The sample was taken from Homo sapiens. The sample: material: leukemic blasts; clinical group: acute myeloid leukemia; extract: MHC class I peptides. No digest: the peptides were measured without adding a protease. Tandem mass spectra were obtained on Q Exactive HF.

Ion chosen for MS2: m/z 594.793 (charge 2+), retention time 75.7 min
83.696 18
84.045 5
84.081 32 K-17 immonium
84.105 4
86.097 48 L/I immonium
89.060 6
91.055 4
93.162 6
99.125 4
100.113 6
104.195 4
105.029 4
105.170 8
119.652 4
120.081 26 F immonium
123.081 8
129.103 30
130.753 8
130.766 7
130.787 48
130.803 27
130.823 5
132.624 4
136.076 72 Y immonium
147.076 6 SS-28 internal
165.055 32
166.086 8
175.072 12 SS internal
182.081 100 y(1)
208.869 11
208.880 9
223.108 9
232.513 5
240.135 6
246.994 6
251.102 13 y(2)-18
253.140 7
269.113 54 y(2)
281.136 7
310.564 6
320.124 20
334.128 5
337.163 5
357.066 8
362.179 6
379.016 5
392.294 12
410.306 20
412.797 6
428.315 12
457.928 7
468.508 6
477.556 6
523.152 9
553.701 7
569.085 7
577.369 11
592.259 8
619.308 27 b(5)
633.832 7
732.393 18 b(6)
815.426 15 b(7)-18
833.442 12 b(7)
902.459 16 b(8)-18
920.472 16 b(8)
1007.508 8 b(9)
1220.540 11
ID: KLFDDLTSSY
Conf.: 99%
Modifications: none | Elemental formula: C54H81N11O19 | Monoisotopic mass: 1187.5710 Da | Share of listed intensity explained: 49% | Backbone bonds with an ion: 5 of 9 | Protein: Serine/threonine-protein phosphatase 2A 56 kDa regulatory subunit alpha isoform (PPP2R5A, Q15172) | Protein's organism: Homo sapiens | Neutral mass: 1187.571 Da